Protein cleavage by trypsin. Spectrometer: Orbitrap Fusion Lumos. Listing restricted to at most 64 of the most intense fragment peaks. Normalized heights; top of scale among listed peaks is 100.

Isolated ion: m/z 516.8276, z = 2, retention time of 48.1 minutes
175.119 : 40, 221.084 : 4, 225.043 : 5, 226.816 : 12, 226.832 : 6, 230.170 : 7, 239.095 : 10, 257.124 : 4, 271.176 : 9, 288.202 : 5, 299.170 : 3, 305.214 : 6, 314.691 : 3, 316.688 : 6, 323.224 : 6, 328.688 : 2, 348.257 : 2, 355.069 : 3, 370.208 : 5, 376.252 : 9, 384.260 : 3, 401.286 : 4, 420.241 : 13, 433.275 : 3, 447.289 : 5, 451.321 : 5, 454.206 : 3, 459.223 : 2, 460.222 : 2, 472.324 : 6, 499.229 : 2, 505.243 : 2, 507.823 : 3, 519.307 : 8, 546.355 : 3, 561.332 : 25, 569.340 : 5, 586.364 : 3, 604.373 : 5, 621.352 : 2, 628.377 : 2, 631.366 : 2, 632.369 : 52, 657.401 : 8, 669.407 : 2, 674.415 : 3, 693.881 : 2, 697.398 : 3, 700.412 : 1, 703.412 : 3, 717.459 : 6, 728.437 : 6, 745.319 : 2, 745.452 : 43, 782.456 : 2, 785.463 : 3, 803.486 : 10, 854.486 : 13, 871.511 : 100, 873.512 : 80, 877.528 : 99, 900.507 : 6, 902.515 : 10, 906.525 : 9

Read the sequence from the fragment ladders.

In neutral form, the 2+ precursor at m/z 516.8276 has a mass of 1031.641 Da.

Take water plus a proton (19.018) as the start and read the y series from the C-terminus:
y1 175.119: +156.101 = R
y2 288.202: +113.083 = L/I
y3 401.286: +113.084 = L/I
y4 472.324: +71.038 = A
y5 586.364: +114.040 = N
y6 657.401: +71.037 = A
Difference between MH+ and the last y ion: 375.25 = A with the terminal +304.21

b fragments, read from the N-terminus, starting with one proton (1.007):
b1 376.252: +375.245 = A with the terminal +304.21
b2 447.289: +71.037 = A
b3 561.332: +114.043 = N
b4 632.369: +71.037 = A
b5 745.452: +113.083 = L/I
Difference between MH+ less water and the last b ion: 269.19 = a mass that would fit L/I + R

For the matched peptide, [+304.2071]-AANALIR, the calculated mass is 1031.641 Da. The ladders do not distinguish L from I.

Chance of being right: 0.99
Ions assigned:
y1 175.119
ANA internal 257.124
y2-NH3 271.176
y2 288.202
NAL internal 299.170
whole tag 305.214
a1 348.257
ANAL internal 370.208
b1 376.252
y3-NH3 384.260
y3 401.286
b2 447.289
y4 472.324
prec-H2O^2 507.823
b3 561.332
y5-NH3 569.340
y5 586.364
a4 604.373
b4 632.369
y6 657.401
a5 717.459
b5 745.452